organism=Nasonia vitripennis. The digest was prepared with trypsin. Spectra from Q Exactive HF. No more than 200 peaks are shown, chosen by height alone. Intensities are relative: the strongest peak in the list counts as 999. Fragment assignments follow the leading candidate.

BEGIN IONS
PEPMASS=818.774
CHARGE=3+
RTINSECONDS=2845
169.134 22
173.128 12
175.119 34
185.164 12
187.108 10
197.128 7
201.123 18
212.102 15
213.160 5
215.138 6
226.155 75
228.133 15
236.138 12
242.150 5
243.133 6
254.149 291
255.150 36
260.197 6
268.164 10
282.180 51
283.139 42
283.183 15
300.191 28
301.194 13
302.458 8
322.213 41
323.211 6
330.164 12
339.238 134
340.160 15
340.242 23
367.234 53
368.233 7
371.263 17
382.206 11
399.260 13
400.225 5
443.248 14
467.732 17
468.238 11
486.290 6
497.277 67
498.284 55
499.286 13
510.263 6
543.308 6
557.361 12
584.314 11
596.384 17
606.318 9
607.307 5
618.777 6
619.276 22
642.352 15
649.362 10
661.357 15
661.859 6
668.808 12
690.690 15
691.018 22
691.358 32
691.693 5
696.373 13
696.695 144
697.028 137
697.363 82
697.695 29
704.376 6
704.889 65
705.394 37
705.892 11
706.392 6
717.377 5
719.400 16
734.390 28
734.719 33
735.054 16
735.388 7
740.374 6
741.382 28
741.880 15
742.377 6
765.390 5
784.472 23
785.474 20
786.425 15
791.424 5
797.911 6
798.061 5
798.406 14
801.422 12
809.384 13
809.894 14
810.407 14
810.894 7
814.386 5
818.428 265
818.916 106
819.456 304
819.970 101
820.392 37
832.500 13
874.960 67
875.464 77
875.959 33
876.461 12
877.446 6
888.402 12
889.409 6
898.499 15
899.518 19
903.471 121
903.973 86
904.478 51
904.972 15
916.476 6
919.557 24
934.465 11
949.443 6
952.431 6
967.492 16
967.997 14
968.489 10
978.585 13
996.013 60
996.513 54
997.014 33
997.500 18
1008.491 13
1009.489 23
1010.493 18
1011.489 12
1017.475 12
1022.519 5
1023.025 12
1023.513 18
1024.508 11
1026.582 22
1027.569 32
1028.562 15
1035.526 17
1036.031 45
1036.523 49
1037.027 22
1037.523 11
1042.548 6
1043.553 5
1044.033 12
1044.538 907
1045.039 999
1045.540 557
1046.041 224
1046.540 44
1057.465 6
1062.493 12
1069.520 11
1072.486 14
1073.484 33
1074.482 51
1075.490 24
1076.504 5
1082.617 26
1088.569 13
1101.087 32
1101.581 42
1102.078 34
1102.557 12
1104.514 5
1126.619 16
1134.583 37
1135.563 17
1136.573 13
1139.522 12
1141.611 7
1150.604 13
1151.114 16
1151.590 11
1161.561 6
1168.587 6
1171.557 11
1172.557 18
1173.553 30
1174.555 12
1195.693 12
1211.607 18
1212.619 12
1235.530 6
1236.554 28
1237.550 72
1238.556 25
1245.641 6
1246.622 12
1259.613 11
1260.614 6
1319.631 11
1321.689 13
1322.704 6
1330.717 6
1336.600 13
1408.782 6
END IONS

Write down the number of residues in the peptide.
It has 24 residues.

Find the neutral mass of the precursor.
2453.300 Da; that is (m/z − 1.00728) times 3.

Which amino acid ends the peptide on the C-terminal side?
R = arginine.

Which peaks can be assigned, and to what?
1045.039: y20++ M+1, 1044.538: y20++, 1045.540: y20++ M+2, 254.149: b3, 1046.041: y20++ M+3, 339.238: a4, 903.471: y17++, 903.973: y17++ M+1, 875.464: y16++ M+1, 226.155: a3, 874.960: y16++, 996.013: y19++, 996.513: y19++ M+1, 367.234: b4, 904.478: y17++ M+2, 1036.031: y20-NH3++, 1101.581: y21++ M+1, 283.139: PGQ internal, 255.150: b3 M+1, 1102.078: y21++ M+2, 175.119: y1, 875.959: y16++ M+2, 734.719: y21+++ M+1, 997.014: y19++ M+2, 691.358: y5, 1101.087: y21++, 741.382: y13++, 734.390: y21+++, 340.242: a4 M+1, 169.134: PV-CO internal, 1211.607: y11, 1035.526: y20-H2O++, 1151.114: y22++ M+1, 735.054: y21+++ M+2, 967.492: y18++, 719.400: b15++, 212.102: GPG internal, 228.133: IN internal, 340.160: PGQG internal, 904.972: y17++ M+3, 741.880: y13++ M+1, 967.997: y18++ M+1, 1150.604: y22++, 236.138: b3-H2O, 1212.619: y11 M+1, 185.164: VI-CO internal, 876.461: y16++ M+3, 382.206: PGIN internal, 268.164: IPG internal, 649.362: b7, 197.128: PV internal, 735.388: y21+++ M+3, 368.233: b4 M+1, 1141.611: y22-H2O++, 742.377: y13++ M+2, 213.160: VI internal

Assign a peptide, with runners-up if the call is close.
  GPVIPGQGPGINRPPTGPAPQQYR (prob. 99%)